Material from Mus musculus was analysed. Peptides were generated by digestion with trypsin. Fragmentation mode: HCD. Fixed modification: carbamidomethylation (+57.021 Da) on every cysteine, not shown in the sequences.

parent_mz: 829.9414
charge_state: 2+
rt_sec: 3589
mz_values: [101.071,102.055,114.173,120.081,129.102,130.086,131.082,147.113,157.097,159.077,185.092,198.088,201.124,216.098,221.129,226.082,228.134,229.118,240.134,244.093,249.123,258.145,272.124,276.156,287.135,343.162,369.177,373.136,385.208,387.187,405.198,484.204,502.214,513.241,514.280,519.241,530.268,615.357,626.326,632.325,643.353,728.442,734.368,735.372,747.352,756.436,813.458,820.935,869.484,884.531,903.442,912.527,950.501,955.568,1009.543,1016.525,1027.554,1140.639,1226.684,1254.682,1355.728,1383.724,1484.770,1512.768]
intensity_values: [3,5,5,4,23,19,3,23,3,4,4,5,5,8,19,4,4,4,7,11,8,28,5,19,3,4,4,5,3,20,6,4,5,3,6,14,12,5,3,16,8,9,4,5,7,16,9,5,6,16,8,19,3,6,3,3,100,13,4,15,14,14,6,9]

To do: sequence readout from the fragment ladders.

Neutral mass 1657.868 Da (precursor m/z 829.9414, 2+).

Starting from water plus a proton (19.018), the y series reads from the C-terminus:
y1 147.113: +128.095 = K
y2 276.156: +129.043 = E
y3 405.198: +129.042 = E
y4 519.241: +114.043 = N
y5 632.325: +113.084 = L/I
y6 747.352: +115.027 = D
y(n) 903.442: +156.090 = a gap (could be R, or G + V, in either order)
y(n) 1016.525: +113.083 = L/I
Going from the last y ion to the whole peptide (MH+): 642.35 = a gap, not read here

Start at 1.007 (a proton) and follow the b series from the N-terminus:
b2 159.077: +158.070 = a gap (could be A + S, or G + T, in either order)
b3 216.098: +57.021 = G
b4 287.135: +71.037 = A
b6 530.268: +243.133 = a gap (could be D + K, or R + S, in either order)
b7 643.353: +113.085 = L/I
b8 756.436: +113.083 = L/I
b9 813.458: +57.022 = G
b10 912.527: +99.069 = V
b11 1027.554: +115.027 = D
b12 1140.639: +113.085 = L/I
b13 1254.682: +114.043 = N
b14 1383.724: +129.042 = E
b15 1512.768: +129.044 = E
What is left from the last b ion to MH+ less water: 128.10 = K

Result: [gap 158.070]GA[gap 243.133]LLGVDLNEEK, incomplete where a mass is shown. L is written for L/I.

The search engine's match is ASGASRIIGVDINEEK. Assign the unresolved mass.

- AS: calculated 158.069, observed 158.070
- SR: calculated 243.133, observed 243.133
Total: 1657.864 Da calculated, 1657.868 Da from the precursor.

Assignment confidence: 99%
Explained peaks: 102.055 = immonium E, 129.102 = y1-H2O, 130.086 = y1-NH3, 131.082 = a2, 147.113 = y1, 157.097 = internal GV, 159.077 = b2, 198.088 = b3-H2O, 201.124 = internal DI-CO, 216.098 = b3, 226.082 = internal NE-H2O, 228.134 = internal IN, 229.118 = internal DI, 244.093 = internal NE, 258.145 = y2-H2O, 272.124 = internal GVD, 276.156 = y2, 287.135 = b4, 343.162 = internal DIN, 373.136 = internal NEE, 385.208 = internal IGVD, 387.187 = y3-H2O, 405.198 = y3, 502.214 = y4-NH3, 513.241 = b6-NH3, 514.280 = b11^2+, 519.241 = y4, 530.268 = b6, 615.357 = a7, 626.326 = b7-NH3, 632.325 = y5, 643.353 = b7, 728.442 = a8, 747.352 = y6, 756.436 = b8, 813.458 = b9, 820.935 = parent-H2O^2+, 884.531 = a10, 903.442 = y8, 912.527 = b10, 1009.543 = b11-H2O, 1016.525 = y9, 1027.554 = b11, 1140.639 = b12, 1226.684 = a13, 1254.682 = b13, 1355.728 = y12-NH3, 1383.724 = b14, 1484.770 = a15, 1512.768 = b15